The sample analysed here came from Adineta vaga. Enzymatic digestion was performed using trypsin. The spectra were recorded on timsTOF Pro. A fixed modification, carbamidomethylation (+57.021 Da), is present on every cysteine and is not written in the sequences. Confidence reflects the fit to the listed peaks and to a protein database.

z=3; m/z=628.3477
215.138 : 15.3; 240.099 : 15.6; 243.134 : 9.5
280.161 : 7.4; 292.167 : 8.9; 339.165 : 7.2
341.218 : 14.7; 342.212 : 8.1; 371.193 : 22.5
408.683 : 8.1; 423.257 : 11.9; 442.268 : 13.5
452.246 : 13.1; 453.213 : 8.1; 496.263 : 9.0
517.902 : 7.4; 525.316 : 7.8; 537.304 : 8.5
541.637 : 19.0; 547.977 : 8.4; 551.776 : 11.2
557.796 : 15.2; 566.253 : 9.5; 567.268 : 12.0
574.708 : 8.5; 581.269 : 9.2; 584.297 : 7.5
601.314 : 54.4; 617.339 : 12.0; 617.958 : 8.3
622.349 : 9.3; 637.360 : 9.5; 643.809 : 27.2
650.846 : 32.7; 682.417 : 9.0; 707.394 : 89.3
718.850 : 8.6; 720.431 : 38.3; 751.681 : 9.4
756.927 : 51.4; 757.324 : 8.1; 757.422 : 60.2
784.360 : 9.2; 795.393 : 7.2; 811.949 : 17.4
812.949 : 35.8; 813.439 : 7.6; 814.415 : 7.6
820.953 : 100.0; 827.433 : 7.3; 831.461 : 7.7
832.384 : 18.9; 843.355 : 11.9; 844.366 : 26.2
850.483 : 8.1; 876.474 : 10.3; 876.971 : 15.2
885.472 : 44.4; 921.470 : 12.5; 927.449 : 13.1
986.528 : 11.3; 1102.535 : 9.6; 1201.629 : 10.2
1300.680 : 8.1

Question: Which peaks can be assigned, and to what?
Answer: 215.138 is a2, 243.134 is b2, 292.167 is y2-18, 341.218 is int. QVL, 371.193 is b3, 423.257 is y3, 452.246 is b4-18, 557.796 is y9(2+), 601.314 is y10(2+), 622.349 is parent-18(3+), 650.846 is y11(2+), 682.417 is b6, 707.394 is y12(2+), 720.431 is y6, 756.927 is y13(2+), 757.422 is y13(2+) M+1, 811.949 is y14-18(2+), 820.953 is y14(2+), 831.461 is y7-18, 876.474 is y15-18(2+), 876.971 is y15-17(2+), 885.472 is y15(2+), 986.528 is y8, 1201.629 is y10, 1300.680 is y11

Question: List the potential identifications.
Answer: LEQVLVSQHEPVTLYK
How sure: very strong, 99%
Could also be: none found

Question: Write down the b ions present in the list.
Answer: b2, b3 and b6.